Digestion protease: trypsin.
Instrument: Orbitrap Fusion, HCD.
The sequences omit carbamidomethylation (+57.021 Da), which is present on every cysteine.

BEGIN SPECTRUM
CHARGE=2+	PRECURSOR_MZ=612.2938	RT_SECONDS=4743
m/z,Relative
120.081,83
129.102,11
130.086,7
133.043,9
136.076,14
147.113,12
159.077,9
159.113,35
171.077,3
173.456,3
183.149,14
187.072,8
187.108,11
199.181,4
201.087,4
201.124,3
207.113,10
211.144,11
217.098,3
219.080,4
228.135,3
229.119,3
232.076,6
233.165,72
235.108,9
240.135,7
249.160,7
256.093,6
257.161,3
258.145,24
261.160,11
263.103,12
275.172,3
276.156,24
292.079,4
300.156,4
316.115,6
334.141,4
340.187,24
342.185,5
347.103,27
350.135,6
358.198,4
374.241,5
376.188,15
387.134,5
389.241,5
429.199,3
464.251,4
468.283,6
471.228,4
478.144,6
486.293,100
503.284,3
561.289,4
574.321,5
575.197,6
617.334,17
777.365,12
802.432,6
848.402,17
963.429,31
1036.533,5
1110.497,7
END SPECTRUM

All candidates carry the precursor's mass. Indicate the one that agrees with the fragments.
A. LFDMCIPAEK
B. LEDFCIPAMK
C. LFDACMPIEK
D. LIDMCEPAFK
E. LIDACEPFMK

Best fit: C
Counting the matched b and y ions gives 7 for A, 2 for B, 11 for C, 2 for D and 2 for E.

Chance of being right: 0.99
Peak identities: y4 = 486.293, imm. F = 120.081, a2 = 233.165, y8 = 963.429, int DAC = 347.103, y2-H2O = 258.145, int PIE = 340.187, y2 = 276.156, y7 = 848.402, y5 = 617.334, b3 = 376.188, int PI-CO = 183.149, y6 = 777.365, int FD = 263.103, y1 = 147.113, int PI = 211.144, y1-H2O = 129.102, b2 = 261.160, int DA-CO = 159.077, int FD-CO = 235.108, imm. C(cam) = 133.043, int DA = 187.072, y9 = 1110.497, y1-NH3 = 130.086, y4-H2O = 468.283, int DACM = 478.144, int AC = 232.076, int MPI = 342.185, y3 = 389.241, int CM = 292.079, int MPIE = 471.228, int FDA = 334.141
Looks chimeric with: SVSFDIAEVQK (2+, m/z 611.82): b2 = 187.108, y2 = 275.172, y3 = 374.241, y4 = 503.284, y5 = 574.321, y7 = 802.432, y9 = 1036.533